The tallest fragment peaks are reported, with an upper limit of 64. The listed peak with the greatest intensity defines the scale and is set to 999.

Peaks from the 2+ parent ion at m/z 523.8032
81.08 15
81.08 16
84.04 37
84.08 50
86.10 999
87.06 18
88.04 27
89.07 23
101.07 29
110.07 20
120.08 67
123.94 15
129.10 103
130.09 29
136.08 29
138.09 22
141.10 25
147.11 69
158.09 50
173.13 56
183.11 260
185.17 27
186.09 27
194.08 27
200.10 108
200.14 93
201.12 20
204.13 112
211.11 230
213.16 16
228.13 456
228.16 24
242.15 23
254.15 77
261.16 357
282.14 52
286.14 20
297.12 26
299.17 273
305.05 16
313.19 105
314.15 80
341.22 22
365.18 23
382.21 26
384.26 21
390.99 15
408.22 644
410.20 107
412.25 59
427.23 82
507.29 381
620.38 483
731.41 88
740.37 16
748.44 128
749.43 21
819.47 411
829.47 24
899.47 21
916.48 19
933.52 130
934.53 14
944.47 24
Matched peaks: 147.11: y1+; 204.13: y2+; 261.16: y3+; 408.22: y4+; 507.29: y5+; 254.15: y5++; 620.38: y6+; 748.44: y7+; 819.47: y8+; 933.52: y9+; 228.13: b2+; 299.17: b3+; 427.23: b4+; 129.10: y1-H2O+; 130.09: y1-NH3+; 731.41: y7-NH3+; 916.48: y9-NH3+; 211.11: b2-NH3+; 282.14: b3-NH3+; 410.20: b4-NH3+; 200.14: a2+; 158.09: internal NA-CO; 185.17: internal LV-CO; 186.09: internal NA; 200.10: internal AQ; 213.16: internal LV; 242.15: internal QL; 313.19: internal AQL; 314.15: internal NAQ; 341.22: internal QLV; 412.25: internal AQLV; 84.04: immonium Q-NH3; 84.08: immonium K-NH3; 86.10: immonium L/I; 87.06: immonium N; 101.07: immonium Q; 120.08: immonium F
First choice: LNAQLVFGGK
Posterior probability: 99%
PTMs: none; Calculated mass: 1045.5920 Da; Mass error: -0.2 ppm; Backbone bonds with an ion: 9 of 9; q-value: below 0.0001; Taxon: Verticillium dahliae; Observed mass: 1045.592 Da; Order taken from the database: none

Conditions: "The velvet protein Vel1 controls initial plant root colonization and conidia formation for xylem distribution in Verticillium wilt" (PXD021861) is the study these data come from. Species of origin: Verticillium dahliae JR2. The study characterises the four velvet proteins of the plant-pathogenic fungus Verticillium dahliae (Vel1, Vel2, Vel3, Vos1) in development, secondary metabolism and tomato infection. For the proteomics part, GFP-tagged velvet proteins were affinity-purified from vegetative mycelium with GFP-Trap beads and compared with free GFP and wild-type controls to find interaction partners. Sample details: strain: JR2; material: mycelium; medium: potato dextrose medium; time: 72 h growth; extract: GFP-Trap affinity pull-down. Peptides were produced with trypsin as the protease. Acquisition was done on Q Exactive HF. Multiply charged fragments may be listed at their singly charged m/z, since the data were charge-deconvoluted.